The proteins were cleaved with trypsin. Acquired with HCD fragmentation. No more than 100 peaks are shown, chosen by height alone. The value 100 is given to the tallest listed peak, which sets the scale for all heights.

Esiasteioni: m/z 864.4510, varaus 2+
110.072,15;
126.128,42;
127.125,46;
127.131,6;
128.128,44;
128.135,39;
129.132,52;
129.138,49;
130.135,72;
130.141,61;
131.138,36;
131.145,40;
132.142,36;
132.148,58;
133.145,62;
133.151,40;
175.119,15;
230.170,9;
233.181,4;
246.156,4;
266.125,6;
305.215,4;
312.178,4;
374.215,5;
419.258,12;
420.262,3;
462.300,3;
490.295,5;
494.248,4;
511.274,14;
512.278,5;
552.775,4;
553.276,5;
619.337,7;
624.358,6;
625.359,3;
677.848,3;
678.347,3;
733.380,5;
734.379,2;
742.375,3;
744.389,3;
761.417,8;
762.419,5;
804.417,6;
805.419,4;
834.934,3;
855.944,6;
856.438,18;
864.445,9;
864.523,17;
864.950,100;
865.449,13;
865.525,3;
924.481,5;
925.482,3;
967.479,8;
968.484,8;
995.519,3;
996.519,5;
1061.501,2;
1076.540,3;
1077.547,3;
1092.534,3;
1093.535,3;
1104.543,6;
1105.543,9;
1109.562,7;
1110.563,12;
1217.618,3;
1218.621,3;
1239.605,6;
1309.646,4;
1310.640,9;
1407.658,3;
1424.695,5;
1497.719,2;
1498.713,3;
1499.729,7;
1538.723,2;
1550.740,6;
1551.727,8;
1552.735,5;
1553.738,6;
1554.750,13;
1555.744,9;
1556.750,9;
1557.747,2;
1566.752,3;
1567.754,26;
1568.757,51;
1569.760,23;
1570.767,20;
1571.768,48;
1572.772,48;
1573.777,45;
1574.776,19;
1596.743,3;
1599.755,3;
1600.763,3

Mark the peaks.
130.135 → tag reporter
133.145 → tag reporter
130.141 → tag reporter
132.148 → tag reporter
129.132 → tag reporter
129.138 → tag reporter
127.125 → tag reporter
128.128 → tag reporter
126.128 → tag reporter
133.151 → tag reporter
131.145 → tag reporter
128.135 → tag reporter
132.142 → tag reporter
131.138 → tag reporter
175.119 → y1
110.072 → imm H
511.274 → y4
419.258 → b1
864.445 → p^2+
967.479 → b6
968.484 → b6 13C
761.417 → y6
1109.562 → y9
619.337 → b3
1104.543 → b7
804.417 → b5
855.944 → p-NH3^2+
127.131 → tag reporter
624.358 → y5
374.215 → y3
924.481 → y7
512.278 → y4 13C
490.295 → b2
553.276 → b7^2+ 13C
733.380 → b4
762.419 → y6 13C
552.775 → b7^2+
1309.646 → y11
305.215 → intact tag
805.419 → b5 13C
494.248 → y4-NH3
246.156 → y2
625.359 → y5 13C
1093.535 → y9-NH3 13C
678.347 → b9^2+ 13C
925.482 → y7 13C
1076.540 → a7
1077.547 → a7 13C
744.389 → y6-NH3
420.262 → b1 13C
1218.621 → b8 13C
1092.534 → y9-NH3
1217.618 → b8
995.519 → y8
677.848 → b9^2+
462.300 → a2
734.379 → b4 13C

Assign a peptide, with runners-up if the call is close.
[TMTpro]-NAENAYHIHQAR [99%]

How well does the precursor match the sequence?
Calc. m/z 864.4485, error +2.9 ppm.

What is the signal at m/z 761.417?
The peak at m/z 761.417 is y6: the last 6 residues (HIHQAR), charge 1+.